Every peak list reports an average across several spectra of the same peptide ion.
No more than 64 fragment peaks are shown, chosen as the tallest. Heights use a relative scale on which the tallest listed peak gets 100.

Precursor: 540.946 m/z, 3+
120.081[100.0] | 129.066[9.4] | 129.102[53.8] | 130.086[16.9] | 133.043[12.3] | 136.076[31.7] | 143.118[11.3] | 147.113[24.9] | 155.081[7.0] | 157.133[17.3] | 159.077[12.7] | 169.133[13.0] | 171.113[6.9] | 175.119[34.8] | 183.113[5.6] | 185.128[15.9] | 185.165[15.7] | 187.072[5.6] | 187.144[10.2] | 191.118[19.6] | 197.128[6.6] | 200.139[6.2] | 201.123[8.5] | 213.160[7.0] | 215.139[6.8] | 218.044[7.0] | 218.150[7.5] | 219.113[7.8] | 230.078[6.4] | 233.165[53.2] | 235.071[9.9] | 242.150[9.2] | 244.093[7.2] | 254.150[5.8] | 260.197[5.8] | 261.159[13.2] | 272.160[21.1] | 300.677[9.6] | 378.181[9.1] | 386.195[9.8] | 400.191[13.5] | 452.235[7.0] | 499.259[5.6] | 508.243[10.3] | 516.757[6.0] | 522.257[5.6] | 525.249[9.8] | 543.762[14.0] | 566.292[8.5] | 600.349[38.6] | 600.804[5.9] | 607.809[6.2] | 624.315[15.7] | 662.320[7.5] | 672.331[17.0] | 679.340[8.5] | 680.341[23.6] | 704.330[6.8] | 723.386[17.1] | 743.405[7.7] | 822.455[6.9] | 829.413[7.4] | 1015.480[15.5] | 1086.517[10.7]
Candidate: KM(+15.99)LDASHVVVFC(+57.02)AK
Posterior probability: 99%
Backbone bonds with an ion: 8 of 13 | Organism: Escherichia coli | Stretches of unproven order: K1-S6
Peak labels:
  120.081 immonium F
  129.102 y_1-H2O+
  130.086 y_1-NH3+
  133.043 immonium C(cam)
  147.113 y_1+
  200.139 y_2-H2O+
  201.123 y_2-NH3+
  218.150 y_2+
  378.181 y_3+
  400.191 b_7++
  499.259 b_9++
  525.249 y_4+
  607.809 y_11-H2O++
  624.315 y_5+
  662.320 b_6+
  723.386 y_6+
  822.455 y_7+

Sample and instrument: The sample originates from Escherichia coli. Fragmentation was carried out by HCD.